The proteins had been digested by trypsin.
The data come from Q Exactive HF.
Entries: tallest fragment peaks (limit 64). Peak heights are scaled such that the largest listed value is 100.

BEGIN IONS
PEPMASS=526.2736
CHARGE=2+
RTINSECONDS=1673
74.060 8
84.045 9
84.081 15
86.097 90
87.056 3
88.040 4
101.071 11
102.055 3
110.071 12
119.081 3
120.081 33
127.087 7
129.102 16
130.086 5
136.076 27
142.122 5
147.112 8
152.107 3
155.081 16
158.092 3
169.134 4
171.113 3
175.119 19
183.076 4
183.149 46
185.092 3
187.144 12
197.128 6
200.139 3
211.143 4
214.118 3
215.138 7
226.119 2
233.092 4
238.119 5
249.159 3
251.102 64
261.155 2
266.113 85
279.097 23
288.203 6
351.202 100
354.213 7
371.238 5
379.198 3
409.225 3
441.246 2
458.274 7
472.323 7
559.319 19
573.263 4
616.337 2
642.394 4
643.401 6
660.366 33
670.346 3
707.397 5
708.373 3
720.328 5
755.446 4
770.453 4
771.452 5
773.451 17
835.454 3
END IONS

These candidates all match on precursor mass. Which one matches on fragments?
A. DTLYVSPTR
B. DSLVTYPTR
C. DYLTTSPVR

C. The counts of b and y ions that match are 3 for A, 1 for B and 7 for C.

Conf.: firm
Explained peaks: y1 = 175.119, y3 = 371.238, y4 = 458.274, y5 = 559.319, y6 = 660.366, y7 = 773.451, b2 = 279.097, y1-NH3 = 158.092, y3-NH3 = 354.213, y4-NH3 = 441.246, y7-H2O = 755.446, a1 = 88.040, a2 = 251.102, T immonium = 74.060, L/I immonium = 86.097, Y immonium = 136.076